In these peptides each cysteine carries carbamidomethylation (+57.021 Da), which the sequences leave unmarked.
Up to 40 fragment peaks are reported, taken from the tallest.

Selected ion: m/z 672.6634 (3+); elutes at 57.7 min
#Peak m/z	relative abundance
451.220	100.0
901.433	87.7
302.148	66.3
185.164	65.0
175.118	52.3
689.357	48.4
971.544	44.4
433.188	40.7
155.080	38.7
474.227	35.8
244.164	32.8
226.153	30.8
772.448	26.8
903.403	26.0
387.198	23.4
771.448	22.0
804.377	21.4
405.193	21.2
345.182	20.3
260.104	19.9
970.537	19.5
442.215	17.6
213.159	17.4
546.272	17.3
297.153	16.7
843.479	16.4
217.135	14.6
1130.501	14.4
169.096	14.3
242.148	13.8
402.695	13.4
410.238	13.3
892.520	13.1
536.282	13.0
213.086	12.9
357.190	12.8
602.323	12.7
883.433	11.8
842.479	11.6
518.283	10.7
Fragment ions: {"175.118": "y1 +R", "387.198": "y3 +PD", "474.227": "y4 +S", "602.323": "y5 +K", "689.357": "y6 +S", "345.182": "y6++", "804.377": "y7 +N[+0.9840]", "402.695": "y7++", "901.433": "y8 +P", "451.220": "y8++", "1130.501": "y11 +GGD", "213.159": "b2 +VI", "442.215": "y8-H2O++", "185.164": "a2", "155.080": "int PG", "213.086": "int DP", "242.148": "int IQ", "302.148": "int PGF", "433.188": "int PGFM", "546.272": "int PGFMI"}
Possible peptides:
#1 VIPGFMIQGGDPN[+0.9840]SKSPDR (near certain)
Monoisotopic mass: 2014.9782 Da
Precursor error: -4.9 ppm
Cleavages seen: 9 of 18
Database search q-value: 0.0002
From protein: Peptidyl-prolyl cis-trans isomerase (ppiB, A0A0K2GAE0)
Protein positions: 57-75
Organism: Nitrospira moscoviensis
Order not shown by the fragments: V1-I2, P3-Q8, G9-D11, P17-D18

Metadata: Sample source (organism): Nitrospira moscoviensis. Recorded for this sample: run type: fraction series; strain: M-1; genome: NZ_CP011801.1; material: cells; medium: NOB mineral salts medium with nitrite; setting: membrane bioreactor, steady state; extract: soluble protein fraction, high pH reversed-phase fractionated; fraction: high pH fraction 6. Protease: trypsin. Acquisition instrument: Q Exactive.